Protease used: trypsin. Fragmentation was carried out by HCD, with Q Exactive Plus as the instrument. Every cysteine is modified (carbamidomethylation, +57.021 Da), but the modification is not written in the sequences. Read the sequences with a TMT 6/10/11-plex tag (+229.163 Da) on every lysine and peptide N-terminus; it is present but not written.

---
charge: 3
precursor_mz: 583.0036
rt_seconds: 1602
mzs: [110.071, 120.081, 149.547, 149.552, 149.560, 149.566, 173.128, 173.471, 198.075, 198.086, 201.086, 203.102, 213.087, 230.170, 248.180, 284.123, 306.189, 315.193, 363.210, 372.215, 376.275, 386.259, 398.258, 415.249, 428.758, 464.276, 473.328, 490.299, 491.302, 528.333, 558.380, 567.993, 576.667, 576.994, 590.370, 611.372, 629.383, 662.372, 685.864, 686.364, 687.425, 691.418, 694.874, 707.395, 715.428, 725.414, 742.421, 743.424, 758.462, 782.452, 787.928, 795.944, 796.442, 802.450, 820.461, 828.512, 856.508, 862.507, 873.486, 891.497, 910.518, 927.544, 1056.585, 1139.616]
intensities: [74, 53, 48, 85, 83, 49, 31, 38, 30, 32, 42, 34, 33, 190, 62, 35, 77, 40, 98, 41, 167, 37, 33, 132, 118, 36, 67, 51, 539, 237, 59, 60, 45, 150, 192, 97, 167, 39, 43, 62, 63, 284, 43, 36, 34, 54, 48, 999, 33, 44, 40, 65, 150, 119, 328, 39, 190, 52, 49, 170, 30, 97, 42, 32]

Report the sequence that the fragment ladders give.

Precursor (3+) at m/z 583.0036: neutral mass 1745.989 Da.

In the y series, reading runs from the C-terminus and begins at water plus a proton (19.018):
y2 491.302: +472.284 = possibly D + K(+229.16)
y3 590.370: +99.068 = V
y4 691.418: +101.048 = T
y5 820.461: +129.043 = E
y6 891.497: +71.036 = A
Remaining mass between the last y ion and MH+: 855.50 = unidentified residues

With a proton (1.007) as the starting point, the b ladder from the N-terminus reads:
b2 415.249: +414.242 = possibly A + N, or G + Q, after taking off the terminal +229.16
b3 528.333: +113.084 = L/I
b4 629.383: +101.050 = T
b5 743.424: +114.041 = N
b6 856.508: +113.084 = L/I
b7 927.544: +71.036 = A
b8 1056.585: +129.041 = E

The steps fix <414.242>LTNLAETV<472.284>, where a mass stands for residues that they leave open. Leu and Ile weigh the same, so both are written L.

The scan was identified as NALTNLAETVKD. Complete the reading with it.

414.242 Da is [+229.1629]-NA, whose residues add up to 414.243.
472.284 Da is K[+229.1629]D, whose residues add up to 472.285.
Peptide mass: 1745.993 Da (calculated).

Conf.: almost certain, 99%
Marked peaks:
201.086,int AE
230.170,tag ion
415.249,b2
491.302,y2
528.333,b3
558.380,int TVK
590.370,y3
611.372,b4-H2O
629.383,b4
687.425,int ETVK
691.418,y4
715.428,a5
725.414,b5-H2O
743.424,b5
802.450,y5-H2O
820.461,y5
828.512,a6
856.508,b6
873.486,y6-H2O
891.497,y6
910.518,b7-NH3
927.544,b7
1056.585,b8
1139.616,b9-H2O